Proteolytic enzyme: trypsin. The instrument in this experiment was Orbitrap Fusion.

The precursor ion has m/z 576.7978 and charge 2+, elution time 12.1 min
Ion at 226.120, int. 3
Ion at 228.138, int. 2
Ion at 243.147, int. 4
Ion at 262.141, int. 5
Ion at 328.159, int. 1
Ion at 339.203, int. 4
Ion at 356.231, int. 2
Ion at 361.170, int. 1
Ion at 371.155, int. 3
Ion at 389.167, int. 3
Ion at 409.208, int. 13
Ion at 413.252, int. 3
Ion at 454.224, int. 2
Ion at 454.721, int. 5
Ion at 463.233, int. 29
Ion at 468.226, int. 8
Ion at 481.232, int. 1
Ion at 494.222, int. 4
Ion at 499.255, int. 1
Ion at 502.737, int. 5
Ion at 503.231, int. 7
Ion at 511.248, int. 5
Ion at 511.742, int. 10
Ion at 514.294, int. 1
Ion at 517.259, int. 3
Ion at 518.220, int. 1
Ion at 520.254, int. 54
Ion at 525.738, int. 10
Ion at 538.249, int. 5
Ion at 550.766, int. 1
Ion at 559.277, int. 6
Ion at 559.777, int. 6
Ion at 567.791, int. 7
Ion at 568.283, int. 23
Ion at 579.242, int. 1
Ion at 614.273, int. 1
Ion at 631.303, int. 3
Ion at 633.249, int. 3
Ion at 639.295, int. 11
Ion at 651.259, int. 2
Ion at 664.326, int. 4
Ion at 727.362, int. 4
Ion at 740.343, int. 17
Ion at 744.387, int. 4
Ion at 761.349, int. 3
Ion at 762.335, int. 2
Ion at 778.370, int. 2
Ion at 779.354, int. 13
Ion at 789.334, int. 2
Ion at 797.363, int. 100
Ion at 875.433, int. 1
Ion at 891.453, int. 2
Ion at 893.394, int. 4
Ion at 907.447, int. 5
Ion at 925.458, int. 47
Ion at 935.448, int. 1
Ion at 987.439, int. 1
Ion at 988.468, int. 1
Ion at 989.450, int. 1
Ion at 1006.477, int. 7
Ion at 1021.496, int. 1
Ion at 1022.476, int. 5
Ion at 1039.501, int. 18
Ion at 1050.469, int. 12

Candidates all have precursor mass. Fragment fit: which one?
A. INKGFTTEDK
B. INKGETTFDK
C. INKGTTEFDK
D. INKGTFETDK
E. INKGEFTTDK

It's C: INKGTTEFDK. Matching the b and y ions to the spectrum gives 12 for A, 14 for B, 16 for C, 14 for D and 12 for E.

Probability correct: 0.99
Peak annotations: 262.141: y2, 339.203: b3-NH3, 356.231: b3, 389.167: int(GTTE), 409.208: y3, 413.252: b4, 454.224: y8-H2O++, 454.721: y8-NH3++, 463.233: y8++, 511.248: y9-H2O++, 511.742: y9-NH3++, 514.294: b5, 520.254: y9++, 538.249: y4, 567.791: prec-H2O++, 568.283: prec-NH3++, 639.295: y5, 727.362: b7-NH3, 740.343: y6, 744.387: b7, 779.354: y7-H2O, 797.363: y7, 891.453: b8, 907.447: y8-H2O, 925.458: y8, 988.468: b9-H2O, 989.450: b9-NH3, 1006.477: b9, 1021.496: y9-H2O, 1022.476: y9-NH3, 1039.501: y9